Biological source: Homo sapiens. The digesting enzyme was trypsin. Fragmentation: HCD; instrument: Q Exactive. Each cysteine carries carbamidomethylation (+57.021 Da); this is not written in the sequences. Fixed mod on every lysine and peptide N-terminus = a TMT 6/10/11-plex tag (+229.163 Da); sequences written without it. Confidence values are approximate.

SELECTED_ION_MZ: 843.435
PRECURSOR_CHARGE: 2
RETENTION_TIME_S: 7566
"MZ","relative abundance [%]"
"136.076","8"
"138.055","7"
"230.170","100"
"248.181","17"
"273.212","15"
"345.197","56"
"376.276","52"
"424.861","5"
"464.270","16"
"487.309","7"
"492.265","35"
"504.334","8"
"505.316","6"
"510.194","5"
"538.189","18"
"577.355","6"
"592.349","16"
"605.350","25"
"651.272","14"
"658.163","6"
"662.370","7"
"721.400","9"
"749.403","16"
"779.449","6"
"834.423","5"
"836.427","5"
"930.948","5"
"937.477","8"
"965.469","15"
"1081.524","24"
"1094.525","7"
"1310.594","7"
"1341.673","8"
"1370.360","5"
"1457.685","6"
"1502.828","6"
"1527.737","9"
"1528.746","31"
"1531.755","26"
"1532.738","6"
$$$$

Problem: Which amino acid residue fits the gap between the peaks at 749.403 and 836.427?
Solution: The residue matching the gap of 87.024 is serine (S), residue mass 87.032.

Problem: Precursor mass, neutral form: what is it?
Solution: The expression (m/z − 1.00728) × 2 evaluates to 1684.855 Da.

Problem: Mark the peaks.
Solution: 230.170 = tag ion | 345.197 = b1 | 376.276 = y1 | 492.265 = b2 | 605.350 = b3 | 1081.524 = y8 | 749.403 = b5 | 464.270 = a2 | 592.349 = y3 | 965.469 = b7 | 937.477 = a7 | 1341.673 = y10 | 1310.594 = b10 | 662.370 = b4 | 1094.525 = b8 | 487.309 = y2-H2O | 577.355 = a3 | 505.316 = y2 | 836.427 = b6 | 834.423 = precursor-H2O++

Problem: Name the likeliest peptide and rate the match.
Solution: DFLGSSEESEK 99%

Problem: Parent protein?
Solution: Lethal(2) giant larvae protein homolog 1 (LLGL1, Q15334), residues 1036 to 1046.

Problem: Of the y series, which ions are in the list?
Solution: y1, y2, y3, y8 and y10.

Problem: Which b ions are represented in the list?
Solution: b1, b2, b3, b4, b5, b6, b7, b8 and b10.

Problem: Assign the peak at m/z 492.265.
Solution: That peak, m/z 492.265, is b2: the first 2 residues (DF), charge 1+.